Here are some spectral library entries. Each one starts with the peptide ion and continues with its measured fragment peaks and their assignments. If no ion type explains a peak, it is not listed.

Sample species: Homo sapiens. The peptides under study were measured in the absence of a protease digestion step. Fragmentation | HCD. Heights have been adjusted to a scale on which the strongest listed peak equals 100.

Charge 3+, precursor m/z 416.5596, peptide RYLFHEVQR
110.071 100 imm. H
120.081 36 imm. F
175.119 14 y1+
286.152 8 y2-NH3+
292.176 8 a2+
320.172 13 b2+
402.247 26 y3+
405.263 19 a3+
433.259 21 b3+
513.276 9 y4-H2O+
531.287 49 y4+
552.328 32 a4+
580.321 40 b4+
668.358 8 y5+
P(correct): 0.99